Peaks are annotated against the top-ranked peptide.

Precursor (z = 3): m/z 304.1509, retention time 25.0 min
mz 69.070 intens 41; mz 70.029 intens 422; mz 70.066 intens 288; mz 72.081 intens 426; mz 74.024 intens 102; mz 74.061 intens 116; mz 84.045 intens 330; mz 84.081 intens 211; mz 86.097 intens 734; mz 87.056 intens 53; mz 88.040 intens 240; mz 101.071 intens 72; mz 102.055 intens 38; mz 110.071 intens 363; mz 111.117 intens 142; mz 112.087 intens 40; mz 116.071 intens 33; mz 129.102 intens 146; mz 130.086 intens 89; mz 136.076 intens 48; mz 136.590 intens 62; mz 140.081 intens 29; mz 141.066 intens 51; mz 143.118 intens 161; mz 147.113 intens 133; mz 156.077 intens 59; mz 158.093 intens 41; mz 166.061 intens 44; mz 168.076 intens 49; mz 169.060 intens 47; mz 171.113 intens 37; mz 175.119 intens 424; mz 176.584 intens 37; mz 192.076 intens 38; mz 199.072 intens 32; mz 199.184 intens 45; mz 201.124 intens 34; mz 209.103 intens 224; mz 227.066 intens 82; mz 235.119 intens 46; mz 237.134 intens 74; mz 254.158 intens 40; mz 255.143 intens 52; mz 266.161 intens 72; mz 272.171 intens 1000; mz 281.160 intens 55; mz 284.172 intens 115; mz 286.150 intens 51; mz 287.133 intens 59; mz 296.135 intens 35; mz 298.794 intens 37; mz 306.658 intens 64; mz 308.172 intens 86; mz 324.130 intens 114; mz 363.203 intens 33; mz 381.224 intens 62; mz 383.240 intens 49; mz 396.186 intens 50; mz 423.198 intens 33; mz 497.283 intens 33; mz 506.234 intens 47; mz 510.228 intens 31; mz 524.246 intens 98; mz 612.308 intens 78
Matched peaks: 175.119 y(1) +R; 272.171 y(2) +P; 136.590 y(2)^2+; 324.130 b(3) +N[Deamidated]AH; 423.198 b(4) +V; 524.246 b(5) +T; 158.093 y(1)-NH3; 255.143 y(2)-NH3; 169.060 b(2)-H2O; 506.234 b(5)-H2O; 88.040 a(1); 296.135 a(3); 201.124 int(VT); 209.103 int(AH); 237.134 int(HV); 308.172 int(AHV); 70.066 P immonium; 72.081 V immonium; 74.061 T immonium; 110.071 H immonium; 112.087 R-NH3 immonium
ID: N[Deamidated]AHVTDPR - 95%
PTMs: deamidation on N1; Molecular formula: C37H59N13O14; Monoisotopic mass: 909.4304 Da; Precursor mass error: +0.5 ppm; Bonds covered: 5 of 7; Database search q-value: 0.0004; From protein: NADH dehydrogenase [ubiquinone] 1 alpha subcomplex subunit 6 (Ndufa6, Q9CQZ5); Location: 73-80; Species: Mus musculus

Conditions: The sample comes from Mus musculus. Peptides were generated by digestion with trypsin. MS/MS on Q Exactive Plus, fragmentation by HCD.